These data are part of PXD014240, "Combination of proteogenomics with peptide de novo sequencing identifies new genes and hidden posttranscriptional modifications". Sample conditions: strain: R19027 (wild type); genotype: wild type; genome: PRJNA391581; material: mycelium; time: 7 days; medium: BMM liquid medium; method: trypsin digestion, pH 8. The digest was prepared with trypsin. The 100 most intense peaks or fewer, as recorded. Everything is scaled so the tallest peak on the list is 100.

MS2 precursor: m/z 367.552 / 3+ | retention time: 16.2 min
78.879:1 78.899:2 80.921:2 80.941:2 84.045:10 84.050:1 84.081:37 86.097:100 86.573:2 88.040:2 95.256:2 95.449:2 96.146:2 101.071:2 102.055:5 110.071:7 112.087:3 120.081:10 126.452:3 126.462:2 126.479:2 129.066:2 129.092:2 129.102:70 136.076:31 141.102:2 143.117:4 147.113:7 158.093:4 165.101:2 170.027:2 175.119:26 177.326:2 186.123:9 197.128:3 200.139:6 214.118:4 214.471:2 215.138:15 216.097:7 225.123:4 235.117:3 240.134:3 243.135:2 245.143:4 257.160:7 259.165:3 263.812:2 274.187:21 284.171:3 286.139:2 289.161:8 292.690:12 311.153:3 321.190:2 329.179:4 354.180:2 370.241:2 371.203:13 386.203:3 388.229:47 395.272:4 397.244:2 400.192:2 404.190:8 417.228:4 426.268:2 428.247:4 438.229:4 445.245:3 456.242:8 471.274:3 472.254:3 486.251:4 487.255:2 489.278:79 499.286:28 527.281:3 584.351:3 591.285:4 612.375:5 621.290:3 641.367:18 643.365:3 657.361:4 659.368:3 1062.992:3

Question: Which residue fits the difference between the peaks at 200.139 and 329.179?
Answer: Gap 129.040: glutamate (E), residue mass 129.043.

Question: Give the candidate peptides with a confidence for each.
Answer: AKELGLTNVR
P(correct): 98%
Not ruled out: n/a

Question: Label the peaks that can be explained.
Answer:
* 175.119 = y1 +R
* 274.187 = y2 +V
* 388.229 = y3 +N
* 489.278 = y4 +T
* 245.143 = y4++
* 200.139 = b2 +AK
* 329.179 = b3 +E
* 499.286 = b5 +LG
* 612.375 = b6 +L
* 158.093 = y1-NH3
* 257.160 = y2-NH3
* 371.203 = y3-NH3
* 472.254 = y4-NH3
* 584.351 = y5-H2O
* 641.367 = y6-H2O
* 321.190 = y6-H2O++
* 186.123 = int NV-CO
* 197.128 = int LT-H2O
* 214.118 = int NV
* 215.138 = int LT
* 216.097 = int TN
* 225.123 = int EL-H2O
* 243.135 = int EL
* 386.203 = int GLTN
* 428.247 = int KELG
* 84.045 = imm(E-H2O)
* 84.081 = imm(K-NH3)
* 86.097 = imm(L/I)
* 102.055 = imm(E)
* 112.087 = imm(R-NH3)